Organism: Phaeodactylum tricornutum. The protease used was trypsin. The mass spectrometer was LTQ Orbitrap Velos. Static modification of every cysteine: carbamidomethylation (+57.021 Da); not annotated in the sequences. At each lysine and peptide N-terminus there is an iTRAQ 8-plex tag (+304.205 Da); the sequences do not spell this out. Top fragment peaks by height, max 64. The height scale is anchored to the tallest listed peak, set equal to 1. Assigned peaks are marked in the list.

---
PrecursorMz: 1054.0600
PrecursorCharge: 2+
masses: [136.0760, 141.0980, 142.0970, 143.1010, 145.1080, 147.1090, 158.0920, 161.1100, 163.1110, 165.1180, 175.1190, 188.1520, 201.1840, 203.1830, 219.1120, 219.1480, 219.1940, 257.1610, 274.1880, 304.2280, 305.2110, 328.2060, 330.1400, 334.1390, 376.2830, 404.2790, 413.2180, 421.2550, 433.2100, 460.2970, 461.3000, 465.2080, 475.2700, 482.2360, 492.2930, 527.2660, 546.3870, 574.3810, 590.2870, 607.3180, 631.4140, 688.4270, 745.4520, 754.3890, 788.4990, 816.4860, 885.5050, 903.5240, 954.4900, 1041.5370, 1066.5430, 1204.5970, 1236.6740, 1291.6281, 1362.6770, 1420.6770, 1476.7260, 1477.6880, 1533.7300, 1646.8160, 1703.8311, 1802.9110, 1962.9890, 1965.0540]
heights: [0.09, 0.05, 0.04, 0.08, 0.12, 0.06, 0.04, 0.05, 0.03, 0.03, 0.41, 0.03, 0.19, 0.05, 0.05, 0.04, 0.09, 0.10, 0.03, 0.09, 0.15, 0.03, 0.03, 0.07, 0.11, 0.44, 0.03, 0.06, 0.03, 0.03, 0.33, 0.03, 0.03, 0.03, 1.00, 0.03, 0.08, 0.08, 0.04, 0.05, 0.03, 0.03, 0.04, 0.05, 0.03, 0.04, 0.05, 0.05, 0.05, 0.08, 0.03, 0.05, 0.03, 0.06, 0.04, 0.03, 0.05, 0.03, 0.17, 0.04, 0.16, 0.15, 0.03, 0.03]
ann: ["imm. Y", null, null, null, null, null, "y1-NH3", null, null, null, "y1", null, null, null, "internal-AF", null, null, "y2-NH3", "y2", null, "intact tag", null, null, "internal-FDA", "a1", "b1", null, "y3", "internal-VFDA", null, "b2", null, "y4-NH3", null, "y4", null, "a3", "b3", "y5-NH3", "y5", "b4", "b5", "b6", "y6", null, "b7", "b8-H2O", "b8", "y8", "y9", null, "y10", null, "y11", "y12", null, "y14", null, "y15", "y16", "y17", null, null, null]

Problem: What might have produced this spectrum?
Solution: VGLGGGASYSTVFDAFVR [high]